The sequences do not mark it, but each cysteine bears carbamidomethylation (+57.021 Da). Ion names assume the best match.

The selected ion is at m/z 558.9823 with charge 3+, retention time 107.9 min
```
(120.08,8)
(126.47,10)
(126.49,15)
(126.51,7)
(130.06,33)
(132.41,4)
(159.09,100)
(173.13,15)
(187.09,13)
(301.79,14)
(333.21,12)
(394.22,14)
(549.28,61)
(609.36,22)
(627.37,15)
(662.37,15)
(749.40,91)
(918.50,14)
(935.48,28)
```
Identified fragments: [(333.21, "y3 +SVK"), (549.28, "y5 +SE"), (662.37, "y6 +I"), (749.40, "y7 +S"), (935.48, "y8 +W"), (627.37, "b6"), (609.36, "b6-18"), (159.09, "W immonium")]
Proposed sequence: IGIETLLWSISESVK
Confidence: 90%
Lower-ranked matches: none
Mods: none
Explained intensity: 70%
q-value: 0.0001
From protein: Mediator of RNA polymerase II transcription subunit 14 (SMACR_04607, A0A8S9A2J9)
Position in protein: 1042-1056
Neutral mass: 1673.925 Da

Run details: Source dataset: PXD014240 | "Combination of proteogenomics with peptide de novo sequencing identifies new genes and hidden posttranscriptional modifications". Organism of origin: Sordaria macrospora. Proteolytic enzyme: trypsin.